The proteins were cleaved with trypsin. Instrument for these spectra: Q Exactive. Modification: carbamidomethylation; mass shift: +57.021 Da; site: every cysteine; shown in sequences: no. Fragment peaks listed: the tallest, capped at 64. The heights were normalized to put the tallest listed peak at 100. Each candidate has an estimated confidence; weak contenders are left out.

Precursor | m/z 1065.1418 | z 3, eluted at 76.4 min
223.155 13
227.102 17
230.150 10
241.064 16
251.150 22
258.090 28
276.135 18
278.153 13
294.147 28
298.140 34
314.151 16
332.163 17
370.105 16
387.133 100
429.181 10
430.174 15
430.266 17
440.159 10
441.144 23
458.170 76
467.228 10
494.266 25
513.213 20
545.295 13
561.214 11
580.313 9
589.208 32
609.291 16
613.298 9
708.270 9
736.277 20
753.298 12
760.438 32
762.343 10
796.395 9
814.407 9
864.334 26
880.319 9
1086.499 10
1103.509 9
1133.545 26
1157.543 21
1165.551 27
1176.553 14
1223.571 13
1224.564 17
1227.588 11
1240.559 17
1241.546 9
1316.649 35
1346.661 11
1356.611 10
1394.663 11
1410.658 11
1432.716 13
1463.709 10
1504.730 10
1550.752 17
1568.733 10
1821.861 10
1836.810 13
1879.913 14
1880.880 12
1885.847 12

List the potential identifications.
{"CPEAMFQPSFLGMESAGIHETTYN[Deamidated]SIM[Oxidation]K": "98%"}

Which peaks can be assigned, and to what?
y2-CH4SO at 230.150, b2 at 258.090, y2 at 294.147, internal-PEA at 298.140, internal-PSF-H2O at 314.151, internal-PSF at 332.163, b3 at 387.133, internal-PEAM at 429.181, a4 at 430.174, y4-CH4SO at 430.266, b4-H2O at 440.159, b4 at 458.170, y4 at 494.266, y5-CH4SO at 545.295, a5 at 561.214, b5 at 589.208, y5 at 609.291, b6 at 736.277, b7 at 864.334, y9 at 1103.509, y21-CH4SO++ at 1133.545, y21++ at 1165.551, y10-CH4SO at 1176.553, y10 at 1240.559, y12-CH4SO at 1346.661, y12 at 1410.658, y13-H2O at 1463.709, y14-CH4SO at 1504.730, y14 at 1568.733, y17 at 1885.847

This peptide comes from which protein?
Uncharacterized protein (DPMN_090898, A0A9D4L125), residues 270 to 297 (shared; other genes: 4).

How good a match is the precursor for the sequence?
Using the theoretical m/z of 1065.1377, one obtains an error of +3.9 ppm.

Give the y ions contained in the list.
y2, y4, y5, y9, y10, y12, y14, y17 and y21.